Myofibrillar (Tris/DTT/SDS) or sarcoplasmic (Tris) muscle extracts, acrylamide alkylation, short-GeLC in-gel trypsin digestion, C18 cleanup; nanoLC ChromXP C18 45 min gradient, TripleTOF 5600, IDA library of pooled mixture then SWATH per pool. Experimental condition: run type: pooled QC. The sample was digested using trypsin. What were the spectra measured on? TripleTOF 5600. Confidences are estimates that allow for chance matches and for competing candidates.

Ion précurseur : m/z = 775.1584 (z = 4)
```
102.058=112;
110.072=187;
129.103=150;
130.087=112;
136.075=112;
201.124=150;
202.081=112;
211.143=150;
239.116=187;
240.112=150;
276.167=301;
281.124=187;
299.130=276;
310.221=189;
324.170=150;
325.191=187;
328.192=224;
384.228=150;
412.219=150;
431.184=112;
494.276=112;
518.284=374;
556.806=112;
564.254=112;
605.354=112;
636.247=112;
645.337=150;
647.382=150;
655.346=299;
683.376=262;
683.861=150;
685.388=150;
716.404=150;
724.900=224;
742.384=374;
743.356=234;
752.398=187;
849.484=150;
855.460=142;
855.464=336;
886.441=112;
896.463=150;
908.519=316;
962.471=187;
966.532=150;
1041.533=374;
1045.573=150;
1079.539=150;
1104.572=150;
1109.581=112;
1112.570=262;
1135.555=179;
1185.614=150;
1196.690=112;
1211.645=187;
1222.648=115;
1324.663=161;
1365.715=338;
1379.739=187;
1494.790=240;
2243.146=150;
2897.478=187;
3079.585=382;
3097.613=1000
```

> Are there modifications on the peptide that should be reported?
No reportable modification.

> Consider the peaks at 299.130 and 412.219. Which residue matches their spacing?
The two peaks differ by 113.089; this matches leucine or isoleucine (L/I), residue mass 113.084.

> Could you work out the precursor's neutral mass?
Taking the proton mass 1.00728 off the m/z and then multiplying by 4 gives 3096.604 Da.

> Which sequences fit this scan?
NSPLVSHLSLFDIAHTPGVAADLSHIETR, 99%

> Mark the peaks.
110.07,Imm-H
202.08,b2
276.17,y2
281.12,b3-H2O
299.13,b3
324.17,y8+++
412.22,b4
655.35,y5
742.38,y6
855.46,y7
1041.53,y9
1112.57,y10
1211.65,y11
1365.72,y13
1494.79,b14
2243.15,b22
3097.61,p